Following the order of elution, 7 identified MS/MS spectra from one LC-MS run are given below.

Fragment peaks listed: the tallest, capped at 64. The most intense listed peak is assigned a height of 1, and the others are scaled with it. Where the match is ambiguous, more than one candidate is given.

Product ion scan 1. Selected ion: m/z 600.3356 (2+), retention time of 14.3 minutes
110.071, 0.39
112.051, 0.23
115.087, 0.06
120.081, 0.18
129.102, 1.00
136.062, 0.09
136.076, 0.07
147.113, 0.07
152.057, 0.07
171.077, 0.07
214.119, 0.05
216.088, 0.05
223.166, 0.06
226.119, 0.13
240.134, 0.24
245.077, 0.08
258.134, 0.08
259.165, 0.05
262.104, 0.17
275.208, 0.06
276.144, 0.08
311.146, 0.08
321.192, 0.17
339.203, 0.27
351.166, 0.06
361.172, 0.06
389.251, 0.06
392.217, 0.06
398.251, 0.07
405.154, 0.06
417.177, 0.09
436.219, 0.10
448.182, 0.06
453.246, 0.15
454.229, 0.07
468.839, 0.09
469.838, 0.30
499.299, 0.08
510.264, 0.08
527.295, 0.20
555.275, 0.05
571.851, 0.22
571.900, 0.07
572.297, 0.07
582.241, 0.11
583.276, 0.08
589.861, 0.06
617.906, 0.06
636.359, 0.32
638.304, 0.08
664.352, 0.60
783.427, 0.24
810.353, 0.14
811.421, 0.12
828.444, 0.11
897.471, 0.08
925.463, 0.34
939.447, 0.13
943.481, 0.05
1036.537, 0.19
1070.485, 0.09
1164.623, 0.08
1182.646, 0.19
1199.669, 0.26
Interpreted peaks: 147.113 = y1, 275.208 = y2, 389.251 = y3, 398.251 = b3, 527.295 = b4, 664.352 = b5, 811.421 = b6, 925.463 = b7, 129.102 = y1-H2O, 510.264 = b4-NH3, 454.229 = b7-H2O++, 1036.537 = b8-NH3, 499.299 = a4, 636.359 = a5, 783.427 = a6, 897.471 = a7, 1199.669 = precursor, 110.071 = imm(H), 120.081 = imm(F)
Candidate sequences:
1. RIQEHFNKK, 0.99
Error: -0.4 ppm
Bond coverage: 6 of 8
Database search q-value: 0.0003
Residues the ladder does not order: R1-Q3

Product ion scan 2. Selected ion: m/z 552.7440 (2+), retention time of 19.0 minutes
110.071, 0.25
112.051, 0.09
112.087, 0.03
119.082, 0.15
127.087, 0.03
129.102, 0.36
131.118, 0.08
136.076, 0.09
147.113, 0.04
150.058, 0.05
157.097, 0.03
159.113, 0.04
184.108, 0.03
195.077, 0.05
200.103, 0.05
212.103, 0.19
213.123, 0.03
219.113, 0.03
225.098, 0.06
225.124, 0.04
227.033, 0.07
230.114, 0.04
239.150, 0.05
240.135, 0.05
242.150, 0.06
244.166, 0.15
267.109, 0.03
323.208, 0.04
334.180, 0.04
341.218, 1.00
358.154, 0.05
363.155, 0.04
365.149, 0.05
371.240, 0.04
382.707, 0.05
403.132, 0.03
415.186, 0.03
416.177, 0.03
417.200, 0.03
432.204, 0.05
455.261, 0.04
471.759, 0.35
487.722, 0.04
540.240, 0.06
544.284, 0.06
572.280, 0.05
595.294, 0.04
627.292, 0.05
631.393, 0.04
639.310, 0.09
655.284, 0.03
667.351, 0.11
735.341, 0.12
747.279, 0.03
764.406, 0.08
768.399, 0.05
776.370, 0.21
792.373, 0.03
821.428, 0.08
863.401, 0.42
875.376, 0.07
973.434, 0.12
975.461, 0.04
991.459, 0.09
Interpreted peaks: 150.058 = y1, 358.154 = y3, 747.279 = y6, 875.376 = y7, 230.114 = b2, 212.103 = b2-H2O, 110.071 = imm(H)
Candidate sequences:
1. TQKEMEHAM, 0.90
Error: -0.5 ppm
Bond coverage: 4 of 8
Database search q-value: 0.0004
Residues the ladder does not order: T1-Q2, E4-E6, H7-A8

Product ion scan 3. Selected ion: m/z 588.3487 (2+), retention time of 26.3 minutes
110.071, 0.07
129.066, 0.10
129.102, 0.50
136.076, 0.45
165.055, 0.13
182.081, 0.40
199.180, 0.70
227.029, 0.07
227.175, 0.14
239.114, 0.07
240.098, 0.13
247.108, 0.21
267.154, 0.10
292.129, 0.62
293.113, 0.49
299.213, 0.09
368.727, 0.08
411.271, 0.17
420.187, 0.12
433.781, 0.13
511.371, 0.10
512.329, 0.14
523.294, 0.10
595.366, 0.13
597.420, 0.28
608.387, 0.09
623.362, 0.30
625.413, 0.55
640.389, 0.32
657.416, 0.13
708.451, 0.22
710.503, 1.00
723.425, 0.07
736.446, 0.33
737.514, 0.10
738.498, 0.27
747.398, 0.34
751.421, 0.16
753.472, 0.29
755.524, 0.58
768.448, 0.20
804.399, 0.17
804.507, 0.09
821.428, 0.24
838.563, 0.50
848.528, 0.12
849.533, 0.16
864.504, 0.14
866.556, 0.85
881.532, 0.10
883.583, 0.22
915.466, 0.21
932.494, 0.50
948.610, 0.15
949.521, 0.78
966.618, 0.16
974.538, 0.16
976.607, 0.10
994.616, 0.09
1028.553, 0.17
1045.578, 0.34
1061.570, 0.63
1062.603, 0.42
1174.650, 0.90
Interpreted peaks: 182.081 = y1, 821.428 = y6, 949.521 = y7, 1062.603 = y8, 227.175 = b2, 511.371 = b4, 625.413 = b5, 738.498 = b6, 866.556 = b7, 433.781 = b7++, 994.616 = b8, 292.129 = y2-H2O, 293.113 = y2-NH3, 420.187 = y3-H2O, 804.399 = y6-NH3, 932.494 = y7-NH3, 1045.578 = y8-NH3, 523.294 = y8-NH3++, 608.387 = b5-NH3, 849.533 = b7-NH3, 976.607 = b8-H2O, 199.180 = a2, 597.420 = a5, 710.503 = a6, 838.563 = a7, 966.618 = a8, 512.329 = int LKRN, 136.076 = imm(Y)
Candidate sequences:
1. ILKRNIQQY, 0.99
Error: +0.5 ppm
Bond coverage: 8 of 8
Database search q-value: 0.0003
Residues the ladder does not order: none

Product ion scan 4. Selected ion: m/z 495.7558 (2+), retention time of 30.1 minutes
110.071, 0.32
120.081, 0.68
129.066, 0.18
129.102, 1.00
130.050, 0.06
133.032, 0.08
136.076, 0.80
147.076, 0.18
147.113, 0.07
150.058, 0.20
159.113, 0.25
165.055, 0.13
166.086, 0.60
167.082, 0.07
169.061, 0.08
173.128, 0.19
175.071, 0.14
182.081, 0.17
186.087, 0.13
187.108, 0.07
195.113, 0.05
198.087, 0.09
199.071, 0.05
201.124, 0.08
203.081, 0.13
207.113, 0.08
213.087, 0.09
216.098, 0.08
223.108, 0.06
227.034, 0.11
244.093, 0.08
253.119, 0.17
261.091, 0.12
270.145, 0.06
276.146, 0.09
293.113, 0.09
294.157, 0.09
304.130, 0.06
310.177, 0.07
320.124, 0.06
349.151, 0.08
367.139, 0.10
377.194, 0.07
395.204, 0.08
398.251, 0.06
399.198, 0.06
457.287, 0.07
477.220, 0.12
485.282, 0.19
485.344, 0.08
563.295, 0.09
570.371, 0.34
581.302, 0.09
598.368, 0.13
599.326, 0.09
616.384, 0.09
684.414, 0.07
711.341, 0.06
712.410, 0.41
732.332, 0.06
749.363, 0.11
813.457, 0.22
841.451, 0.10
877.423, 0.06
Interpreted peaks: 150.058 = y1, 749.363 = y6, 877.423 = y7, 398.251 = b3, 485.282 = b4, 598.368 = b5, 712.410 = b6, 841.451 = b7, 261.091 = y2-H2O, 732.332 = y6-NH3, 457.287 = a4, 570.371 = a5, 684.414 = a6, 813.457 = a7
Candidate sequences:
1. LQRSINEM, 0.90
Error: +0.6 ppm
Bond coverage: 7 of 7
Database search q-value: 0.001
Residues the ladder does not order: none

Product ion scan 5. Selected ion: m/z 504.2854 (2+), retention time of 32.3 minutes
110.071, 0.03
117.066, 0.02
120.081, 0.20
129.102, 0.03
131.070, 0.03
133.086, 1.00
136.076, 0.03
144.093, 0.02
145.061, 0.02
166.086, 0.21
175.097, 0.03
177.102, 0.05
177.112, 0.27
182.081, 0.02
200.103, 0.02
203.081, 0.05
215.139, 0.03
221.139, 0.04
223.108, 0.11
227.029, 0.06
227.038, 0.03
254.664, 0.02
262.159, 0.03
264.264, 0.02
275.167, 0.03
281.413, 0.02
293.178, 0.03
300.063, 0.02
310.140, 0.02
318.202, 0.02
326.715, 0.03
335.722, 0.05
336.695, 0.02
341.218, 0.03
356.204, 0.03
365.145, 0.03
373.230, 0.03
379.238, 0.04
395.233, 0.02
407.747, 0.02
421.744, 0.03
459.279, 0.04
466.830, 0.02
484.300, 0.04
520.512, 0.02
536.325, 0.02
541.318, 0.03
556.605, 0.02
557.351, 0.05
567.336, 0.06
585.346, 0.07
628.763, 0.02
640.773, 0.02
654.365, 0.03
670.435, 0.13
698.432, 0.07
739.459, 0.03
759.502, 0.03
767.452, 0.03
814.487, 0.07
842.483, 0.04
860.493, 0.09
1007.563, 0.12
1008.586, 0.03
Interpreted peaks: 166.086 = y1, 223.108 = y2, 310.140 = y3, 200.103 = b2, 356.204 = b3, 484.300 = b4, 585.346 = b5, 293.178 = b5++, 698.432 = b6, 842.483 = b8, 421.744 = b8++, 567.336 = b5-H2O, 767.452 = b7-H2O, 557.351 = a5, 670.435 = a6, 814.487 = a8, 1007.563 = precursor, 120.081 = imm(F)
Candidate sequences:
1. AQRKTLSGF, 0.99
Error: +0.3 ppm
Bond coverage: 7 of 8
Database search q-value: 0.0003
Residues the ladder does not order: A1-Q2

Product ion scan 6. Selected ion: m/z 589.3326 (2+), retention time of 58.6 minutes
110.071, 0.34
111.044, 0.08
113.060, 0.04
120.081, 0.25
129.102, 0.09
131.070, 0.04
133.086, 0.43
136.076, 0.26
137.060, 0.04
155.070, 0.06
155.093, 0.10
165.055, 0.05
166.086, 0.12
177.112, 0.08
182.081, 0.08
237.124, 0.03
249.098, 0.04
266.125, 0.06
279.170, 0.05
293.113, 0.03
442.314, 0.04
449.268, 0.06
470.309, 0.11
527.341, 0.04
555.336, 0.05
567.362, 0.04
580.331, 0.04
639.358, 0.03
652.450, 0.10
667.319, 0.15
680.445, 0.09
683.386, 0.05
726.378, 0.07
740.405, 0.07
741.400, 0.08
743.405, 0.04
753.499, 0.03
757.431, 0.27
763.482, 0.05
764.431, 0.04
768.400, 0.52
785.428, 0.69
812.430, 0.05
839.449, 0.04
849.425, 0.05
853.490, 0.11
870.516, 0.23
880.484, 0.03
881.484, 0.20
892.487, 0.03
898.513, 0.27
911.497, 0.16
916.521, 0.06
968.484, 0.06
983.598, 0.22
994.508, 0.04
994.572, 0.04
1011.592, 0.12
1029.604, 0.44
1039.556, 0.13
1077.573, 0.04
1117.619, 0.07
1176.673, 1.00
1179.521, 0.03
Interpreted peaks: 182.081 = y1, 470.309 = b4, 567.362 = b5, 680.445 = b6, 763.482 = b7-H2O, 442.314 = a4, 652.450 = a6, 580.331 = precursor-H2O++, 136.076 = imm(Y)
Candidate sequences:
1. RLSLPLTTNY, 0.90
Error: +0.3 ppm
Bond coverage: 4 of 9
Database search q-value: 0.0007
Residues the ladder does not order: R1-L4, T7-N9
Probable co-eluting peptide: RLRETEILF (2+), giving 166.086 = y1, 279.170 = y2, 555.336 = b4, 785.428 = b6, 898.513 = b7, 1011.592 = b8

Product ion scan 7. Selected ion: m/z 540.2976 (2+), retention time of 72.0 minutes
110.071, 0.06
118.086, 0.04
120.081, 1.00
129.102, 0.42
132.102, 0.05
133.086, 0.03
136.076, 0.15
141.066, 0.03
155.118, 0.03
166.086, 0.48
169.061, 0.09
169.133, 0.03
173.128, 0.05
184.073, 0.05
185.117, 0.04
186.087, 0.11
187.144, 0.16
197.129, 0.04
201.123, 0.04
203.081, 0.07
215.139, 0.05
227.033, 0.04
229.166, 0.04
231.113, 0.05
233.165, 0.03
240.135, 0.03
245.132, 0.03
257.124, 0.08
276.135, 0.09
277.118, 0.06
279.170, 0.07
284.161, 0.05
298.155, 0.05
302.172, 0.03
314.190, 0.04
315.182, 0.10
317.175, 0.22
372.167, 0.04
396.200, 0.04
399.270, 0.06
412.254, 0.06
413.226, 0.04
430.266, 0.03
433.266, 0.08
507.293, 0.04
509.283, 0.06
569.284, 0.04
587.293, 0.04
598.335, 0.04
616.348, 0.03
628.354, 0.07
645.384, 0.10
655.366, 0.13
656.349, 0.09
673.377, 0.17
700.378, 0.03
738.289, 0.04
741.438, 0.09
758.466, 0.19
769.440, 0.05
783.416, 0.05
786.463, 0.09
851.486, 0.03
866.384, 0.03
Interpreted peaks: 166.086 = y1, 279.170 = y2, 186.087 = b2, 372.167 = b3, 587.293 = b5, 700.378 = b6, 169.061 = b2-NH3, 569.284 = b5-H2O, 783.416 = b7-H2O, 284.161 = int SIT-H2O, 302.172 = int SIT, 430.266 = int KSIT, 120.081 = imm(F)
Candidate sequences:
1. GQWKSITLF, 0.99
Error: -0.4 ppm
Bond coverage: 6 of 8
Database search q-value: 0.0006
Residues the ladder does not order: G1-Q2, K4-S5

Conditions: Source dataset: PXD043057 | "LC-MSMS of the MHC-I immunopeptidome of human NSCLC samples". Taxonomy: Homo sapiens. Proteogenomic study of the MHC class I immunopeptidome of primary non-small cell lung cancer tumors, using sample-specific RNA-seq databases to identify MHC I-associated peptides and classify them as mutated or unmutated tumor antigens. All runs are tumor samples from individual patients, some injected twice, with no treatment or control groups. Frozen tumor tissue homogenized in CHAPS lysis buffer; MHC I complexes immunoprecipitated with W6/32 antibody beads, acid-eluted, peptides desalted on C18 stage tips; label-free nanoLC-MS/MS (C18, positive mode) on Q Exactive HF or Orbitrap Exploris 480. Sample details: material: lung tumor tissue; clinical group: non-small cell lung carcinoma; extract: MHC class I immunoprecipitation (W6/32), eluted peptides. Which protease was used? None; the peptides were measured undigested.